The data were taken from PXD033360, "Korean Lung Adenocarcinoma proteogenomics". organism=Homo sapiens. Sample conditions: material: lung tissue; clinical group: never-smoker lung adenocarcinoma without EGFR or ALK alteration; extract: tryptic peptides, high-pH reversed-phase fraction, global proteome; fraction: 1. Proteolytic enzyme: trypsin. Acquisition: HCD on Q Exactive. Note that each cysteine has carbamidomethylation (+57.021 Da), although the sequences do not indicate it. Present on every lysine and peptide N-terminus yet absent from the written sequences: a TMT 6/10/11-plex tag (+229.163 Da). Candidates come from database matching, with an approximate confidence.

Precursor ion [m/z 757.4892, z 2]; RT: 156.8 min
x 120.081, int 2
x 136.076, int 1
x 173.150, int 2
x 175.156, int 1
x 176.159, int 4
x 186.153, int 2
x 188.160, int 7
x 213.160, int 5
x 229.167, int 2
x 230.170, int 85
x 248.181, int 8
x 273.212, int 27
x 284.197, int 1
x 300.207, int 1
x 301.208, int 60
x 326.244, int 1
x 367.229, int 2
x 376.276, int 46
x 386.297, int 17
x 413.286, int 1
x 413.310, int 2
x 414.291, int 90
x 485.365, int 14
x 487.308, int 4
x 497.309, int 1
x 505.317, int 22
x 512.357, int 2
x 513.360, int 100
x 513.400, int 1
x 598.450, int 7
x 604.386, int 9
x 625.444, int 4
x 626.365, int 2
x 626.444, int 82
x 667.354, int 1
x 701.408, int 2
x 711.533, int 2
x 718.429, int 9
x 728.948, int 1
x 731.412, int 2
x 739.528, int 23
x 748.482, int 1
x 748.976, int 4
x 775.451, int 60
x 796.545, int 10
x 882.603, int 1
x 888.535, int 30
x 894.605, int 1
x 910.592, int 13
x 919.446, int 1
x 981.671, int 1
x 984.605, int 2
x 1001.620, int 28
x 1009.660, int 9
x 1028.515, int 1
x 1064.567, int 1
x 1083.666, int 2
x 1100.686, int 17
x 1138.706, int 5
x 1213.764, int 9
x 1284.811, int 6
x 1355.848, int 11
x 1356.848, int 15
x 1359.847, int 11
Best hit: ALVLIGNVEK
Probability: 0.99
Modifications: only the fixed ones
Formula: C64[13C]8H126N14[15N]2O18
Calculated mass: 1512.9645 Da
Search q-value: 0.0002
Organism: Homo sapiens
Measured neutral mass: 1512.964 Da
Stretches of unproven order: none
Annotated peaks: 376.28 is y1, 505.32 is y2, 604.39 is y3, 718.43 is y4, 775.45 is y5, 888.54 is y6, 1001.62 is y7, 1100.69 is y8, 1213.76 is y9, 301.21 is b1, 414.29 is b2, 513.36 is b3, 626.44 is b4, 739.53 is b5, 796.55 is b6, 910.59 is b7, 1009.66 is b8, 1138.71 is b9, 487.31 is y2-H2O, 701.41 is y4-NH3, 1083.67 is y8-NH3, 273.21 is a1, 386.30 is a2, 485.37 is a3, 598.45 is a4, 711.53 is a5, 882.60 is a7, 981.67 is a8, 748.48 is parent-H2O++, 748.98 is parent-NH3++, 213.16 is int LV, 284.20 is int LIG, 326.24 is int LVL, 230.17 is cleaved tag